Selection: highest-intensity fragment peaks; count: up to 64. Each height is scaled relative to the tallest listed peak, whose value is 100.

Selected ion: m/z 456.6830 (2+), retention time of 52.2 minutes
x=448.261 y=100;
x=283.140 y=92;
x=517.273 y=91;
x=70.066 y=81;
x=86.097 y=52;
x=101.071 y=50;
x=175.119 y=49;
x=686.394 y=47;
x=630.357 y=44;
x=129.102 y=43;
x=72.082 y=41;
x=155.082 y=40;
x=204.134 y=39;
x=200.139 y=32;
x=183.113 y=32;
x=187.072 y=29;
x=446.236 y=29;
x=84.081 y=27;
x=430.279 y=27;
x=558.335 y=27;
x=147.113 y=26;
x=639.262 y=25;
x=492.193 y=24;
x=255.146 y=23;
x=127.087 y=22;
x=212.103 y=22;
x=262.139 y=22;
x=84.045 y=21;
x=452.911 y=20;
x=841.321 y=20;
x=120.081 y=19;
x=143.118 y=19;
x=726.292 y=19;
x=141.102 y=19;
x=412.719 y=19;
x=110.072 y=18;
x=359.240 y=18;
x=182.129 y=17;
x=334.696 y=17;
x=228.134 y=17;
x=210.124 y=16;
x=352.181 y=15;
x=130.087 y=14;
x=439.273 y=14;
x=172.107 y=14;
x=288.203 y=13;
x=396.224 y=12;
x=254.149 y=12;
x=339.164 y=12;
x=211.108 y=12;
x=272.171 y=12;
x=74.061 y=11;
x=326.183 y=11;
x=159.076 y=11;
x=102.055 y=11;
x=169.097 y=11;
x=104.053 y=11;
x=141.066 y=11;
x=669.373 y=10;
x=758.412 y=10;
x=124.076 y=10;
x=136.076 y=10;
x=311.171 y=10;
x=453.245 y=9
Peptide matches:
- AN[Deamidated]SFDDDK, 90%
Formula: C37H53N9O18
Calculated monoisotopic mass: 911.3509 Da
Explained intensity: 17%
Bond coverage: 6 of 7
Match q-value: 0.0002
Measured neutral mass: 911.351 Da
Residues whose order the peaks leave open: none
Identified fragments:
x=448.261 y=100 (n/a);
x=283.140 y=92 (n/a);
x=517.273 y=91 (n/a);
x=70.066 y=81 (n/a);
x=86.097 y=52 (n/a);
x=101.071 y=50 (n/a);
x=175.119 y=49 (n/a);
x=686.394 y=47 (n/a);
x=630.357 y=44 (n/a);
x=129.102 y=43 (y1-H2O);
x=72.082 y=41 (n/a);
x=155.082 y=40 (n/a);
x=204.134 y=39 (n/a);
x=200.139 y=32 (n/a);
x=183.113 y=32 (n/a);
x=187.072 y=29 (b2);
x=446.236 y=29 (n/a);
x=84.081 y=27 (immonium K-NH3);
x=430.279 y=27 (n/a);
x=558.335 y=27 (n/a);
x=147.113 y=26 (y1);
x=639.262 y=25 (y5);
x=492.193 y=24 (y4);
x=255.146 y=23 (n/a);
x=127.087 y=22 (n/a);
x=212.103 y=22 (n/a);
x=262.139 y=22 (y2);
x=84.045 y=21 (n/a);
x=452.911 y=20 (n/a);
x=841.321 y=20 (y7);
x=120.081 y=19 (immonium F);
x=143.118 y=19 (n/a);
x=726.292 y=19 (y6);
x=141.102 y=19 (n/a);
x=412.719 y=19 (n/a);
x=110.072 y=18 (n/a);
x=359.240 y=18 (n/a);
x=182.129 y=17 (n/a);
x=334.696 y=17 (n/a);
x=228.134 y=17 (n/a);
x=210.124 y=16 (n/a);
x=352.181 y=15 (n/a);
x=130.087 y=14 (y1-NH3);
x=439.273 y=14 (n/a);
x=172.107 y=14 (n/a);
x=288.203 y=13 (n/a);
x=396.224 y=12 (n/a);
x=254.149 y=12 (n/a);
x=339.164 y=12 (n/a);
x=211.108 y=12 (n/a);
x=272.171 y=12 (n/a);
x=74.061 y=11 (n/a);
x=326.183 y=11 (n/a);
x=159.076 y=11 (a2);
x=102.055 y=11 (n/a);
x=169.097 y=11 (n/a);
x=104.053 y=11 (n/a);
x=141.066 y=11 (n/a);
x=669.373 y=10 (n/a);
x=758.412 y=10 (n/a);
x=124.076 y=10 (n/a);
x=136.076 y=10 (n/a);
x=311.171 y=10 (n/a);
x=453.245 y=9 (n/a)

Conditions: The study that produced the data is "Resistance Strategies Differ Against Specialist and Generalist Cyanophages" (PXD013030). Sample conditions: organism: Synechococcus; treatment: cyanophage infection. Digestion protease: trypsin. The instrument was Q Exactive, and the fragmentation method was HCD.